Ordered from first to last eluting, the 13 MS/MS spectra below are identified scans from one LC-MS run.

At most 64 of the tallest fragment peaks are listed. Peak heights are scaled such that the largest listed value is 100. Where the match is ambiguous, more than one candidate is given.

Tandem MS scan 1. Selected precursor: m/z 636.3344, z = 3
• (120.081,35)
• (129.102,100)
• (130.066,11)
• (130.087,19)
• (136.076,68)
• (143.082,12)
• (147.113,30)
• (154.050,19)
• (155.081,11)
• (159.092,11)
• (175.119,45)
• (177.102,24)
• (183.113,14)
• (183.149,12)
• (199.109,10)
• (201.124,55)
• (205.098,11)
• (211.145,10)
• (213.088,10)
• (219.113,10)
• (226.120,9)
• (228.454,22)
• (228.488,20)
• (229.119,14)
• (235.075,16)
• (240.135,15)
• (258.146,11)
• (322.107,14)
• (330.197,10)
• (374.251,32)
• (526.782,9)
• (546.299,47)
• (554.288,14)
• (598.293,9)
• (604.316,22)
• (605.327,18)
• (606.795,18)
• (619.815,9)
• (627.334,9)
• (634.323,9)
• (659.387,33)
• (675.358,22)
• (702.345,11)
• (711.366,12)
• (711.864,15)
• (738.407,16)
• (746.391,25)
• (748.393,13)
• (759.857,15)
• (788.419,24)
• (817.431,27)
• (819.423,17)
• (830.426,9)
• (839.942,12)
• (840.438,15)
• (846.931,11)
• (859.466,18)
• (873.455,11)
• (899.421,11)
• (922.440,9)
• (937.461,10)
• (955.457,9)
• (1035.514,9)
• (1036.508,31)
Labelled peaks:
- y1 +K, 147.113
- y3 +AR, 374.251
- y5 +GD, 546.299
- y6 +L, 659.387
- y6^2, 330.197
- y7 +E, 788.419
- y8 +A, 859.466
- y13^2, 711.366
- y16^2 +SGI, 839.942
- b2 +EV, 229.119
- y1-18, 129.102
- y1-17, 130.087
- b8-18, 738.407
- a2, 201.124
- internal SGI-18, 240.135
- internal SGI, 258.146
- imm(Y), 136.076
- y13^2 13C, 711.864
- y16^2 13C, 840.438
Best candidate: EVSGIKAAYEAELGDARK 0.90
Stretches of unproven order: E1-V2, S3-I5, K6-E10, G14-D15, A16-R17
Probable co-eluting peptide: SM(ox)SMAAAGGAFRP, 2+, precursor 635.29. Ions: b2 235.075, b3 322.107, y6 604.316, y7 675.358, y8 746.391, y9 817.431

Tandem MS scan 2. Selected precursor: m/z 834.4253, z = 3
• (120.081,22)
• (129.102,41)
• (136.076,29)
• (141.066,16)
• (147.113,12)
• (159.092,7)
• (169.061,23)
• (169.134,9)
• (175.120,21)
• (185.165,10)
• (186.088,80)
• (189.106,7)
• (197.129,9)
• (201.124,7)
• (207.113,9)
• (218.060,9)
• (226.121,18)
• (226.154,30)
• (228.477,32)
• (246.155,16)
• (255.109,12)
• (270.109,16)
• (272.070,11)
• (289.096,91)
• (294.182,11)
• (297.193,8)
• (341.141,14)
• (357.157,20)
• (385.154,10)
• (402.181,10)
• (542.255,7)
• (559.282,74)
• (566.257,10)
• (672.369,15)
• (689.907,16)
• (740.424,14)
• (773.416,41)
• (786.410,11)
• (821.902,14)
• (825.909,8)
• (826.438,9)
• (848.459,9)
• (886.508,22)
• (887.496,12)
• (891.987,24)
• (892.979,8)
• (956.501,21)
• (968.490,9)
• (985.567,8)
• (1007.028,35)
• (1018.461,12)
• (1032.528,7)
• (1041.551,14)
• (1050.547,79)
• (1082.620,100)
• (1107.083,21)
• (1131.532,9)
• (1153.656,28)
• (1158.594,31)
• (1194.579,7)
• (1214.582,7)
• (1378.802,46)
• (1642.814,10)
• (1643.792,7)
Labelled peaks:
- y1 +R, 175.120
- y2 +A, 246.155
- y5 +PSE, 559.282
- y6 +L, 672.369
- y7 +T, 773.416
- y8 +I, 886.508
- y9 +V, 985.567
- y10 +P, 1082.620
- y11 +A, 1153.656
- y13 +PK, 1378.802
- y13^2, 689.907
- y14^2 +T, 740.424
- y16^2 +TD, 848.459
- y17^2 +S, 891.987
- y18^2 +E, 956.501
- y19^2 +T, 1007.028
- y20^2 +S, 1050.547
- y21^2 +L, 1107.083
- y22^2 +C, 1158.594
- b2 +AN, 186.088
- b3 +C, 289.096
- b4 +L, 402.181
- y5-17, 542.255
- y20-18^2, 1041.551
- b2-17, 169.061
- b3-17, 272.070
- b4-17, 385.154
- internal PV-28, 169.134
- internal PV, 197.129
- internal LS, 201.124
- internal NC, 218.060
- internal PK, 226.154
- internal PKA, 297.193
Best candidate: ANCLSTESTDTPKAPVITLPSEAR 0.99
Stretches of unproven order: A1-N2, T9-D10, P12-K13, P20-E22

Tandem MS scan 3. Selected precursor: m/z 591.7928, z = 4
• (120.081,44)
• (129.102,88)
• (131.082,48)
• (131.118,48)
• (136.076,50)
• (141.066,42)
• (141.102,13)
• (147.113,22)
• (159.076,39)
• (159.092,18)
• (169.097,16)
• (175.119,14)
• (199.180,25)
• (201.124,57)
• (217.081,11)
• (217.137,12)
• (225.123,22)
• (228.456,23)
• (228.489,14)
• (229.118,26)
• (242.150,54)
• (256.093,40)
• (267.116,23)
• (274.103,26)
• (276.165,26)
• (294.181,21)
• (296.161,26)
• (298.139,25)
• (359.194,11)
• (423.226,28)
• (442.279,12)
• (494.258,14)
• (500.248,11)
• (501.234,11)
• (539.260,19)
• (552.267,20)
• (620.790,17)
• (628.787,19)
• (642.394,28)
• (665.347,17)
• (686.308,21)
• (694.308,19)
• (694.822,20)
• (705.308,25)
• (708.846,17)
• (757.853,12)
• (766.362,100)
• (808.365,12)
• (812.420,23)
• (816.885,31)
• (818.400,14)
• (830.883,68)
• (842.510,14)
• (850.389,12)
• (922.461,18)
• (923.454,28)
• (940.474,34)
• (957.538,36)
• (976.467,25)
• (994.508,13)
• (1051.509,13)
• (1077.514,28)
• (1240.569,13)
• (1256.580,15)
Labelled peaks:
- y1 +K, 147.113
- y2 +F, 294.181
- y3 +E, 423.226
- y4 +A, 494.258
- y5^2 +P, 296.161
- y9, 1077.514
- y9^2, 539.260
- b11^2, 708.846
- b12^2 +D, 766.362
- b13^2 +E, 830.883
- y1-18, 129.102
- b2-17^2, 120.081
- b12-17^2, 757.853
- internal PAE, 298.139
- imm(Y), 136.076
Best candidate: RVYFSDRLYSEDELPAEFK 0.99
Stretches of unproven order: R1-S10

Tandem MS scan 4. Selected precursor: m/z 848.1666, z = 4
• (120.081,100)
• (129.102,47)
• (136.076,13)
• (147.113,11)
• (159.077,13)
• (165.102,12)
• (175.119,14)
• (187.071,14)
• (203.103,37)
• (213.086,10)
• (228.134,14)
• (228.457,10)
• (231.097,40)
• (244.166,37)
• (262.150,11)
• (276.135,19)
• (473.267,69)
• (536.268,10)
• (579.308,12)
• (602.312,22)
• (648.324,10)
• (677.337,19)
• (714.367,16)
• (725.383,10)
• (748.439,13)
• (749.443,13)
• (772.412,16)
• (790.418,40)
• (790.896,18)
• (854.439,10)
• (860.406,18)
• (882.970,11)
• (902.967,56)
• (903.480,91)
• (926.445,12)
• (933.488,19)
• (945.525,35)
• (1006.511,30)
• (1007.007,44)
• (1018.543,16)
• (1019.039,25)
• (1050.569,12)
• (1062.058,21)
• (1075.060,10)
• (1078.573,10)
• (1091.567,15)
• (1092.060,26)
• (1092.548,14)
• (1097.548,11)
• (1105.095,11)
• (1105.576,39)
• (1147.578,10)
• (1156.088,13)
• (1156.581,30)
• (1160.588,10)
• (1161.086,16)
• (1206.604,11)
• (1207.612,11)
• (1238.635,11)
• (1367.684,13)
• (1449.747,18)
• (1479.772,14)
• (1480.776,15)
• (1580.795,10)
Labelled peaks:
- y1 +R, 175.119
- y7, 945.525
- y7^2, 473.267
- y9^2 +PD, 579.308
- y13^2, 854.439
- y14^2 +P, 902.967
- y14^3, 602.312
- y18^2, 1075.060
- y22^3, 860.406
- b6, 714.367
- b8 +PD, 926.445
- internal PWNHL, 648.324
- imm(F), 120.081
Best candidate: VKLEEDPDGEEGSSIPWNHLPDPEIFRQR 0.90
Stretches of unproven order: V1-D6, G9-E11, G12-I15, W17-L20, P21-D22, P23-Q28
Probable co-eluting peptide: GPHLANSILFQSSGLTNGIIEEKDIHEELPK, 4+, precursor 847.44. Ions: y1 147.113, y2 244.166, b7 677.337, b8 790.418, b10 1050.569, y12 1479.772

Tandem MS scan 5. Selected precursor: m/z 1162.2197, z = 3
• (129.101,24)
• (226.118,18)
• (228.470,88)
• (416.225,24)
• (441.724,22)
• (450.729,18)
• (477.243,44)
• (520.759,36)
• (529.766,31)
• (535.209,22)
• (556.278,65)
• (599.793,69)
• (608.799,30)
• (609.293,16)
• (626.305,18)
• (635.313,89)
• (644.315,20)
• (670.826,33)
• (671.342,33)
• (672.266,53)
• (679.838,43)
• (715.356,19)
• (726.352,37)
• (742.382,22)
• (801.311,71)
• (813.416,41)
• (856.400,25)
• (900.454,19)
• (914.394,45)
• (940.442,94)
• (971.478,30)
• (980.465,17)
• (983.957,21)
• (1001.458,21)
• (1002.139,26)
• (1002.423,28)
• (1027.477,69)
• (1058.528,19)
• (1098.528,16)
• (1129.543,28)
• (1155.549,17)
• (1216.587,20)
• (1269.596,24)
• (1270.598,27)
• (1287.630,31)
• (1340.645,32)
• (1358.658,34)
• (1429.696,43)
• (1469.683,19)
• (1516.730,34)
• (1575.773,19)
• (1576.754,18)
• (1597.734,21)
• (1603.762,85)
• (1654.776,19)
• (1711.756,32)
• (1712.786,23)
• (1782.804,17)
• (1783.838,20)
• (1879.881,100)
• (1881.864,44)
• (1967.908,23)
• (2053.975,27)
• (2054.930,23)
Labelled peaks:
- y19, 1881.864
- b4, 416.225
- b7 +PSA, 671.342
- b8 +A, 742.382
- b9 +A, 813.416
- b10 +S, 900.454
- b10^2, 450.729
- b11 +A, 971.478
- b12 +S, 1058.528
- b12^2, 529.766
- b13 +A, 1129.543
- b14 +S, 1216.587
- b14^2, 608.799
- b15 +A, 1287.630
- b15^2, 644.315
- b16 +A, 1358.658
- b16^2, 679.838
- b17 +A, 1429.696
- b17^2, 715.356
- b18 +S, 1516.730
- b19 +S, 1603.762
- b10-18^2, 441.724
- b11-18^2, 477.243
- b12-18^2, 520.759
- b13-18^2, 556.278
- b14-18^2, 599.793
- b15-18, 1269.596
- b15-17, 1270.598
- b15-18^2, 635.313
- b16-18, 1340.645
- b16-18^2, 670.826
- b27-18^2, 1098.528
- b28-17^2, 1155.549
- a19, 1575.773
- internal PAG, 226.118
Best candidate: RSTAPSAAASASASAAASSPAGGGAEALELLEHCGVCR 0.90
Stretches of unproven order: R1-A4, P5-A7, P20-R38

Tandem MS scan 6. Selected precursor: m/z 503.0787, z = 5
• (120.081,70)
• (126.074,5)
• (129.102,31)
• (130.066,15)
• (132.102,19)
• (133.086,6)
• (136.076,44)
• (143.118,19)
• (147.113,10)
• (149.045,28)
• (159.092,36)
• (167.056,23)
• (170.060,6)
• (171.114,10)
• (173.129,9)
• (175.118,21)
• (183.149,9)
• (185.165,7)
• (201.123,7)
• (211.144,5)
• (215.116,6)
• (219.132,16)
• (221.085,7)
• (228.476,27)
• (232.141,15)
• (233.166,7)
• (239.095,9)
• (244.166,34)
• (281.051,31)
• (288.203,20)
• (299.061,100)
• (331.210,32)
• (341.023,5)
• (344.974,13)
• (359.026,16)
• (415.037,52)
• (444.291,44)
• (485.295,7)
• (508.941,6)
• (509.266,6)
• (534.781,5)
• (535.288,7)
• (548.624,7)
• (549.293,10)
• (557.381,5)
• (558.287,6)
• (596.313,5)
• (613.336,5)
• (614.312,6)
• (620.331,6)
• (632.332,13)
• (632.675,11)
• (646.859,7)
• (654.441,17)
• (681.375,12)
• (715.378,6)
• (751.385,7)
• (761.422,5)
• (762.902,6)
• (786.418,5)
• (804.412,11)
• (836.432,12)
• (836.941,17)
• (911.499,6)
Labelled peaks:
- y1 +R, 175.118
- y2 +G, 232.141
- y3 +V, 331.210
- y4 +L, 444.291
- y5 +L, 557.381
- y6 +P, 654.441
- b2 +AV, 171.114
- b6, 614.312
- b12^2, 681.375
- b13^2 +Y, 762.902
- b13^3, 508.941
- b14^2 +F, 836.432
- y2-17, 215.116
- b6-18, 596.313
- a2, 143.118
- imm(F), 120.081
- imm(Y), 136.076
- imm(W), 159.092
- b14^2 13C, 836.941
Best candidate: AVKEEGFPIRPHYFWPLLVGR 0.99
Stretches of unproven order: A1-V2, K3-G6, F7-H12

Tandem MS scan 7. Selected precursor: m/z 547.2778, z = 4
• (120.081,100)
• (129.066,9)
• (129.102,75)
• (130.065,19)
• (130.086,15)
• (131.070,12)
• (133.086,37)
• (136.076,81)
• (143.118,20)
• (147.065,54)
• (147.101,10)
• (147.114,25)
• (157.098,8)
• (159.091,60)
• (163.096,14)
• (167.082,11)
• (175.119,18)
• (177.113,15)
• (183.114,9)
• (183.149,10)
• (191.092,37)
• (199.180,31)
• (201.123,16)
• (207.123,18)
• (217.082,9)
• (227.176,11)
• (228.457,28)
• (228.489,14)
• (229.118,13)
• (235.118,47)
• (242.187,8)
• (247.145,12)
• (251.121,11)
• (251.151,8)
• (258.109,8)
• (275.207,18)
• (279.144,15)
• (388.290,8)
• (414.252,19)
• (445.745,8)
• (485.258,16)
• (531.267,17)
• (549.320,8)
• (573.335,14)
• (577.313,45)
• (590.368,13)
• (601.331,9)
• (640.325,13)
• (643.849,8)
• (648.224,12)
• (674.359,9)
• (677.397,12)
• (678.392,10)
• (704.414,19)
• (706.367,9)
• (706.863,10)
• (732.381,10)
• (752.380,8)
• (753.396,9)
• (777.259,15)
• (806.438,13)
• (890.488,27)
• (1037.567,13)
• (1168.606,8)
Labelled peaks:
- y1 +K, 147.114
- y2 +K, 275.207
- y3 +L, 388.290
- y5 +AM, 590.368
- y6 +N, 704.414
- y7 +W, 890.488
- y7^2, 445.745
- y8 +F, 1037.567
- y9 +M, 1168.606
- b3 +KWV, 414.252
- b4 +Y, 577.313
- b5 +P, 674.359
- y1-18, 129.102
- y1-17, 130.086
- y5-17, 573.335
- y10-17^2, 640.325
- a4, 549.320
- imm(F), 120.081
- imm(Y), 136.076
- imm(W), 159.091
Best candidate: KWVYPSEQMFWNAMLKK 0.99
Stretches of unproven order: K1-V3, S6-Q8, A13-M14

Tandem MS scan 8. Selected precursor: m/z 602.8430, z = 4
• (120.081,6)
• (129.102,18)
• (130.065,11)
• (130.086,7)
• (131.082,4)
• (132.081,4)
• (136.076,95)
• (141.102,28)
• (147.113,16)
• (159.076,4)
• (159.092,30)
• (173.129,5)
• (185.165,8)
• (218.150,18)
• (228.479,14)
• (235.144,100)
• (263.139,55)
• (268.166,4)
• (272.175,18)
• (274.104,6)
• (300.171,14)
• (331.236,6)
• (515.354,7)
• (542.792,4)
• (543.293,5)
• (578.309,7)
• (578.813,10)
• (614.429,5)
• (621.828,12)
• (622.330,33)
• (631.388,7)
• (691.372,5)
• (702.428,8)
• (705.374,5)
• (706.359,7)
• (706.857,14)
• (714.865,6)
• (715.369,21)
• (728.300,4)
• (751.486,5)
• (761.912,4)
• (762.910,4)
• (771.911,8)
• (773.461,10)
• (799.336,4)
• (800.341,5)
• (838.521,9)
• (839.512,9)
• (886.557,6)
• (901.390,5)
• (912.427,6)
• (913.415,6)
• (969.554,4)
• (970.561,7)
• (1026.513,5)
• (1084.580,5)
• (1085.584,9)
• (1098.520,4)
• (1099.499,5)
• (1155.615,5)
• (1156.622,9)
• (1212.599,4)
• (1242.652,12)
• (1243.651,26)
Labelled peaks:
- y1 +K, 147.113
- y2 +A, 218.150
- y6, 631.388
- y7 +A, 702.428
- y8 +A, 773.461
- y9 +I, 886.557
- b8, 901.390
- b13^2, 705.374
- b14^2 +I, 761.912
- b18^3, 622.330
- y1-18, 129.102
- y1-17, 130.086
Best candidate: SDMMSHLVKIPGIIIAASAVRAK 0.90
Stretches of unproven order: S1-V8, K9-I13, A19-R21
Probable co-eluting peptide: YVIWSADMSHVALLAK, 3+, precursor 601.99. Ions: b2 263.139, y3 331.236, y5 515.354, y7 751.486, y9 969.554, y10 1084.580, y11 1155.615, y12 1242.652

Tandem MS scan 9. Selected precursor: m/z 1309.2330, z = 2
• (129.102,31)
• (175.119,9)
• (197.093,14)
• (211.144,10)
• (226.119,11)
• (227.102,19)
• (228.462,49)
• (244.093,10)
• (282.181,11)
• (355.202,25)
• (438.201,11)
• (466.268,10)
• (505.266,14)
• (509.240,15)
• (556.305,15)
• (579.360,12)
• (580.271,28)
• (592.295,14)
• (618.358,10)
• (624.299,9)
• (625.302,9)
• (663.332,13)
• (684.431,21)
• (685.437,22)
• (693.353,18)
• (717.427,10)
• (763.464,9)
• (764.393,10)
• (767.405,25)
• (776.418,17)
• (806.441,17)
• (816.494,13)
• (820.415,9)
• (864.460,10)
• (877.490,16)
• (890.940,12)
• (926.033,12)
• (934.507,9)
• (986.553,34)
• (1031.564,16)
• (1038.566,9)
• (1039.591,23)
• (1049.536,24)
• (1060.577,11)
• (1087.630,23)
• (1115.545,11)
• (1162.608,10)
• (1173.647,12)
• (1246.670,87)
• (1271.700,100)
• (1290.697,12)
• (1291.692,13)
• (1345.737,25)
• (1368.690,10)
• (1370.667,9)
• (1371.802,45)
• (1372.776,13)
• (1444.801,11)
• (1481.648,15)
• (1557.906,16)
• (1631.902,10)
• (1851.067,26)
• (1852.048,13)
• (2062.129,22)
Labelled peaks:
- y5, 505.266
- y6 +S, 592.295
- y7 +A, 663.332
- y8 +L, 776.418
- y10 +PI, 986.553
- y12 +PY, 1246.670
- y13 +V, 1345.737
- y14 +V, 1444.801
- y15 +L, 1557.906
- y18 +PPV, 1851.067
- y18^2, 926.033
- y21 +PGG, 2062.129
- b5, 556.305
- b8 +PGG, 767.405
- b9 +P, 864.460
- b11 +PV, 1060.577
- b12 +L, 1173.647
- b14 +VV, 1371.802
- b16 +PY, 1631.902
- y1-18, 129.102
- b7-17, 693.353
Best candidate: IKAENPGGPPVLVVPYPILASGETAK 0.90
Stretches of unproven order: I1-N5, P6-G8, P10-V11, P15-Y16, P17-I18, G22-K26

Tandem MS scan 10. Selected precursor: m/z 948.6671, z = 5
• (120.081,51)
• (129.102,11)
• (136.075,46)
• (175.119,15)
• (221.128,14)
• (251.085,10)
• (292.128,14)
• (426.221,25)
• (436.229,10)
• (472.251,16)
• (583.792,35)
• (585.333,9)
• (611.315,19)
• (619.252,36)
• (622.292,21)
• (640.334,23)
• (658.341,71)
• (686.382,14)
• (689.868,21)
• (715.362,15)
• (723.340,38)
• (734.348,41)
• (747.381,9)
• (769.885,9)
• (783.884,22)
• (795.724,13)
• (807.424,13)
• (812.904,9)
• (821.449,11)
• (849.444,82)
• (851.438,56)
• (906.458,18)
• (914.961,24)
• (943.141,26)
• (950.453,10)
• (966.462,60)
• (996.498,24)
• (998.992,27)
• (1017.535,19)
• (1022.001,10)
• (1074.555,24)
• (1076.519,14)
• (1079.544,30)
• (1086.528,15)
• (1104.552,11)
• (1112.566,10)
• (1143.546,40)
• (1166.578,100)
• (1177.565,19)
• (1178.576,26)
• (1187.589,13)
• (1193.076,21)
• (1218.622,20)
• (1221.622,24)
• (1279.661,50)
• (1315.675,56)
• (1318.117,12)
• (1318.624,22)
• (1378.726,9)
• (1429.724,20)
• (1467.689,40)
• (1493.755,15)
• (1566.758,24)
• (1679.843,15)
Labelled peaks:
- y1 +R, 175.119
- y6, 821.449
- y9 +PHY, 1218.622
- y10 +P, 1315.675
- y10^2, 658.341
- y11 +N, 1429.724
- y11^2, 715.362
- y13^2 +AI, 807.424
- y15^2 +QS, 914.961
- y16^2 +Y, 996.498
- y18^2 +CI, 1104.552
- b9, 1076.519
- b10 +T, 1177.565
- b18^2, 1022.001
- b19^2 +E, 1086.528
- b20^2 +N, 1143.546
- b21^2 +V, 1193.076
- b21^3, 795.724
- b23^2 +FC, 1318.117
- y15-17^2, 906.458
- a2, 221.128
- imm(F), 120.081
- imm(Y), 136.075
- b10 13C, 1178.576
- b23^2 13C, 1318.624
Best candidate: TFTSQHFVQTPNKPDVTNENVFCIYQSAINPPHYELIYQR 0.90
Stretches of unproven order: T1-Q9, P11-N18, Q26-S27, A28-I29, P32-Y34, E35-Q39
Probable co-eluting peptide: VRTDITYPAGFMDVISIDKTGENFR, 3+, precursor 949.15. Ions: y3 436.229, b4 472.251, b5 585.333, y5 622.292, b6 686.382, y6 723.340, b7 849.444, y7 851.438, y8 966.462, b9 1017.535, b10 1074.555, y9 1079.544, y10 1166.578, b11 1221.622, y11 1279.661, y12 1378.726, b13 1467.689, y13 1493.755, b14 1566.758, b15 1679.843

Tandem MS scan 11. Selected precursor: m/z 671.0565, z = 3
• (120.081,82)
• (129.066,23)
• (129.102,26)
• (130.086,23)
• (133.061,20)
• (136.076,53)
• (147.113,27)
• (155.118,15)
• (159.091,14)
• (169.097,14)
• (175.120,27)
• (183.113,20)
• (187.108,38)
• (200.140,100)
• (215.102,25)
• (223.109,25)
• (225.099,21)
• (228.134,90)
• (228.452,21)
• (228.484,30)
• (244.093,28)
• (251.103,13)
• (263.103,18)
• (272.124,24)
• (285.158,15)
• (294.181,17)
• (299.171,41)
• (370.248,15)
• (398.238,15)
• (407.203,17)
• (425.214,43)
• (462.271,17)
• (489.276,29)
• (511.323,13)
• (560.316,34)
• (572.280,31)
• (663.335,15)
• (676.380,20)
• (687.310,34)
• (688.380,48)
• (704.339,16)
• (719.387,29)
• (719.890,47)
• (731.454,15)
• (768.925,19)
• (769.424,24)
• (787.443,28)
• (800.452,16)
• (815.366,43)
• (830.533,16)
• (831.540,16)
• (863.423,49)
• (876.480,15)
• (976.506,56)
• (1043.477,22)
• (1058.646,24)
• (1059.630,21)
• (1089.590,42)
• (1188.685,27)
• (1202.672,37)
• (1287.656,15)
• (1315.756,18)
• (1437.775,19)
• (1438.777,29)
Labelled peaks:
- y1 +K, 147.113
- y8, 863.423
- y9 +L, 976.506
- y10 +L, 1089.590
- y11 +L, 1202.672
- y12 +L, 1315.756
- y16^2, 800.452
- b2 +NL, 228.134
- b3 +A, 299.171
- y1-18, 129.102
- y1-17, 130.086
- y2-17, 187.108
- a2, 200.140
- internal LGGG, 285.158
Best candidate: NLALGGGLLLLLAESRSEGK 0.99
Stretches of unproven order: N1-L2, G5-L8, A13-G19
Probable co-eluting peptide: HSSIFDQLDVVSYEEVVRLPAFK, 4+, precursor 670.35. Ions: b2 225.099, y2 294.181, b4 425.214, y4 462.271, b5 572.280, b6 687.310, y6 731.454, b7 815.366, b9 1043.477, y12 1437.775

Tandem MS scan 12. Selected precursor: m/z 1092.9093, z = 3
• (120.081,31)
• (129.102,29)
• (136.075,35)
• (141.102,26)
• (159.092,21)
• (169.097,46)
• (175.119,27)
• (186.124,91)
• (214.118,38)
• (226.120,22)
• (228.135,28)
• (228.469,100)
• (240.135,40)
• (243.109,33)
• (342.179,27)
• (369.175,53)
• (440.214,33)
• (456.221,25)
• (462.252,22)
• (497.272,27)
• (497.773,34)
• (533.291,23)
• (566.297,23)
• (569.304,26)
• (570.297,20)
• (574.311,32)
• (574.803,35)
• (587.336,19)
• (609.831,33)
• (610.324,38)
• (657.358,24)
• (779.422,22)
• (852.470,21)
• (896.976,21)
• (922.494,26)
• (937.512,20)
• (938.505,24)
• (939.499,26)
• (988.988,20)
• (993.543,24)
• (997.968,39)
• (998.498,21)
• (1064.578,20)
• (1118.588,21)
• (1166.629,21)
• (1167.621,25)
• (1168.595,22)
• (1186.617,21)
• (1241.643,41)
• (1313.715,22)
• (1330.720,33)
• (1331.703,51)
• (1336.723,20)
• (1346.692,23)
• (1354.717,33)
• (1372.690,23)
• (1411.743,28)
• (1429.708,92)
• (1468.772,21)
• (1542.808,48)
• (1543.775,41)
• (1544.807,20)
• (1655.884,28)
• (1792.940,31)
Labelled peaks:
- y1 +R, 175.119
- y11, 1186.617
- y13 +GE, 1372.690
- y14 +G, 1429.708
- y15 +I, 1542.808
- y16 +L, 1655.884
- y17 +H, 1792.940
- y17^2, 896.976
- y22^2, 1167.621
- y25^2 +NLF, 1354.717
- b2 +NV, 214.118
- b3 +Q, 342.179
- b4 +N, 456.221
- b5 +I, 569.304
- y18-18^2, 937.512
- a2, 186.124
- internal IGG, 228.135
- imm(F), 120.081
Best candidate: NVQNINLFVVDEVHLIGGENGPVLEVICSR 0.90
Stretches of unproven order: N1-V2, N6-F8, V9-V13, G18-E19, N20-S29

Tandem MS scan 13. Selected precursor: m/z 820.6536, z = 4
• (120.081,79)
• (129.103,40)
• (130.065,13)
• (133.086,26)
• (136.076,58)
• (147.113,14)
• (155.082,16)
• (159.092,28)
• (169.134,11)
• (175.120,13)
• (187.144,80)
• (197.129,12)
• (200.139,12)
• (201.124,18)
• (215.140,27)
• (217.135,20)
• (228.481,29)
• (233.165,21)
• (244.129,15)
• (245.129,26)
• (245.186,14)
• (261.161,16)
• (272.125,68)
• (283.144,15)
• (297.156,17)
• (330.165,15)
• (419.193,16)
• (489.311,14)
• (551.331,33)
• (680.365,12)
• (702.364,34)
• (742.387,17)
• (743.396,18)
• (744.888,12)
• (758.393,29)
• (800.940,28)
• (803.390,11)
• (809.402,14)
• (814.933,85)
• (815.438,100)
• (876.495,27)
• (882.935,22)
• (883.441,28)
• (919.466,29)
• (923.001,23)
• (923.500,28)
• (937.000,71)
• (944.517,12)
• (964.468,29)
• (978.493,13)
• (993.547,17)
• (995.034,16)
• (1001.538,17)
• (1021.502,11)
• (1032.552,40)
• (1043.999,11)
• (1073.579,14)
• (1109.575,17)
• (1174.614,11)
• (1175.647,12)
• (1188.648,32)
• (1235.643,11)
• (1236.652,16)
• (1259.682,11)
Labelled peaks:
- y1 +K, 147.113
- y5, 551.331
- y6 +E, 680.365
- y8 +PV, 876.495
- y11 +ADL, 1175.647
- y17^2, 944.517
- y18^2 +T, 995.034
- b2 +TI, 215.140
- b3 +D, 330.165
- y1-18, 129.103
- y15-17^2, 814.933
- b2-18, 197.129
- a2, 187.144
- imm(Y), 136.076
- imm(W), 159.092
- y15-17^2 13C, 815.438
Best candidate: TIDAMDTWEDLTELGYHLADLPVEPHLGK 0.90
Stretches of unproven order: T1-I2, A4-L11, E13-L18, A19-L21, P22-V23, P25-G28
Probable co-eluting peptide: DGVFLYFEDNAGVIVNNKGEMK, 3+, precursor 820.40. Ions: b3 272.125, b4 419.193, y8 919.466, y9 1032.552, y11 1188.648, y12 1259.682

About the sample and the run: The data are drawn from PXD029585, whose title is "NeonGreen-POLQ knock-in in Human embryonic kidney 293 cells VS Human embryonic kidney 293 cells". In terms of species, the sample is from Homo sapiens. Conditions of this sample: strain: HEK-293T; material: nuclear extract; extract: mNeonGreen-Trap immunoprecipitation. Cleaved with trypsin. Data were collected with HCD fragmentation on Orbitrap Exploris 480.